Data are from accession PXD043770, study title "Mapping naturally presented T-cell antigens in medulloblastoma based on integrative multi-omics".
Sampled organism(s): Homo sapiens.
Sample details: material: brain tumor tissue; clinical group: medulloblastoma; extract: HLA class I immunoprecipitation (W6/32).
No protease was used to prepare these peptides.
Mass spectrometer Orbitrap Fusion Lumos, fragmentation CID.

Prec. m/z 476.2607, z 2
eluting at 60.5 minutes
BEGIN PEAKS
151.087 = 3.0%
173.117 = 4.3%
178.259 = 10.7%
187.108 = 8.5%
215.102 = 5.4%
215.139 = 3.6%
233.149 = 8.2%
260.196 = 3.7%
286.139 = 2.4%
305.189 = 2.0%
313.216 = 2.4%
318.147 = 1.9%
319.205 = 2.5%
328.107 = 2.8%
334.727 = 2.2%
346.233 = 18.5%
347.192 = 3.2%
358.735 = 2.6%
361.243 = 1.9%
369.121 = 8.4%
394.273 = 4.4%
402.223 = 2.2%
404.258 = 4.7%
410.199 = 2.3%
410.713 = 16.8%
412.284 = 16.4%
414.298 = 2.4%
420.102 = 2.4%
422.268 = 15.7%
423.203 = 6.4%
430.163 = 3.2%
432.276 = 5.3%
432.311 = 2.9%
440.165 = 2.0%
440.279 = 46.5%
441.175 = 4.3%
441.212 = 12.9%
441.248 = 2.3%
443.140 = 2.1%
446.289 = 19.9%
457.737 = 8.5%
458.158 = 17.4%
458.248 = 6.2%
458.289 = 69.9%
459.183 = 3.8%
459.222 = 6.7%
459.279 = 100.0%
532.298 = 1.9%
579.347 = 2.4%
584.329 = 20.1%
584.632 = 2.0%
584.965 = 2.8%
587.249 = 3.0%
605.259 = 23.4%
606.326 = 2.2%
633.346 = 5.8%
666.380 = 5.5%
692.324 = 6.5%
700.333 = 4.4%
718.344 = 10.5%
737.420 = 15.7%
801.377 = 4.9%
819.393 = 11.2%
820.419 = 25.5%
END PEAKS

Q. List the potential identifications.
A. DVASFATKL
Posterior probability: 99%

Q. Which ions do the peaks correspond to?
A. b8 820.419; b8++ 410.713; y7 737.420; a2 187.108; b7 692.324; y6 666.380; b2 215.102; y4 432.276; y2 260.196; b3 286.139; y5 579.347; y3 361.243